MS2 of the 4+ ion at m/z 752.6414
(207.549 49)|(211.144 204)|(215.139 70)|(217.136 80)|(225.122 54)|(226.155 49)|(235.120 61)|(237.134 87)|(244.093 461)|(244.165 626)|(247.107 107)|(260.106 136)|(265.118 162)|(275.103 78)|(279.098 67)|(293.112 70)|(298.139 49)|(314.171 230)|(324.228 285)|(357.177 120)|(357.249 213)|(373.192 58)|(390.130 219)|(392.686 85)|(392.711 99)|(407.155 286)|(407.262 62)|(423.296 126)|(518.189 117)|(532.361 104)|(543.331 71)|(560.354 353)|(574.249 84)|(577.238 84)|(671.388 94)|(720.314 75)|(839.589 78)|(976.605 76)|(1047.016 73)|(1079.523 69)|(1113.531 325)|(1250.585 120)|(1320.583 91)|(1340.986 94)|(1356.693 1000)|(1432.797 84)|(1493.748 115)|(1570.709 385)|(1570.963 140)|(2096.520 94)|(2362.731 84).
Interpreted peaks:
- 244.17: y2
- 357.25: y3
- 543.33: y4
- 1356.69: y11
- 1493.75: y12
- 314.17: b3
- 720.31: b6
- 226.16: y2-H2O
- 574.25: b5-H2O
- 324.23: int PLL
- 357.18: int DQL
- 373.19: int QLM
- 407.16: int YDQ
- 423.30: int PLLV
- 560.35: int PLLVH
Call: ALEYDQLMQPLLVHPISESYHWLPK - fairly confident, 90%
Mass error: +1.7 ppm
Intensity explained: 46%
From protein: Phosphorylase b kinase regulatory subunit (A0A3Q0KRG1)
Residues: 352-376
Taxon: Schistosoma mansoni
Observed mass: 3006.536 Da

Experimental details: Sample from Schistosoma mansoni. The sample: material: esophageal fragment; time: adult, 45 days after mouse infection. Proteins were cut into peptides with trypsin.